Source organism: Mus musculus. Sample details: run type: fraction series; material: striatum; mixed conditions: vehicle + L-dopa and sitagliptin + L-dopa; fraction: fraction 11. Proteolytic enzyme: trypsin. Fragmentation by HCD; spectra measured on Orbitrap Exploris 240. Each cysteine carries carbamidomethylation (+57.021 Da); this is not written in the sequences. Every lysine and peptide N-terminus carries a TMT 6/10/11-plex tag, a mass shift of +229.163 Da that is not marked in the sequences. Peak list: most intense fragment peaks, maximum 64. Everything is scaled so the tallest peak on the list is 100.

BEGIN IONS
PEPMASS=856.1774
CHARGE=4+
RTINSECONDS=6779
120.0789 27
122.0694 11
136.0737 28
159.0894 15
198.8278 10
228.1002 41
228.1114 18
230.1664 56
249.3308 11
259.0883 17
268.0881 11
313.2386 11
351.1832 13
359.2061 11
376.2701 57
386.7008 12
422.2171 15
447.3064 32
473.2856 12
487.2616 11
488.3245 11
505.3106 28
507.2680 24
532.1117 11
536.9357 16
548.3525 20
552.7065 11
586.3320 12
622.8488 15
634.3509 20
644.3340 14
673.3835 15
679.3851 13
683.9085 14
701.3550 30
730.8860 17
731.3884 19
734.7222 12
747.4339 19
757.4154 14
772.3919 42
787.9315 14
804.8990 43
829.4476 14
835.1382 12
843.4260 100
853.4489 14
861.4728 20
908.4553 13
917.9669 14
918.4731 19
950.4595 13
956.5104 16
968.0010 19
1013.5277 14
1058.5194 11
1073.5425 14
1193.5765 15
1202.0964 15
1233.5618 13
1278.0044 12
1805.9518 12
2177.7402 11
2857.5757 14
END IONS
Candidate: EQVDAALGAEEM(ox)VEMLTDRNLNLEEK
Confidence: 0.50
Other candidates: EQVDAALGAEEMVEM(ox)LTDRNLNLEEK, probability 0.45
Too few site-determining ions to place the modification firmly.
Protein match: Dynactin subunit 1 (Dctn1, O08788)
Location: 428-453
Protein's organism: Mus musculus
Annotation (best match):
| m/z | ion |
|---|---|
| 376.2701 | y1+ |
| 505.3106 | y2+ |
| 634.3509 | y3+ |
| 747.4339 | y4+ |
| 861.4728 | y5+ |
| 622.8488 | y8++ |
| 730.8860 | y10++ |
| 359.2061 | b1+ |
| 487.2616 | b2+ |
| 586.3320 | b3+ |
| 701.3550 | b4+ |
| 772.3919 | b5+ |
| 843.4260 | b6+ |
| 956.5104 | b7+ |
| 1013.5277 | b8+ |
| 908.4553 | y13-H2O++ |
| 230.1664 | tag ion |
| 731.3884 | y10++ 13C |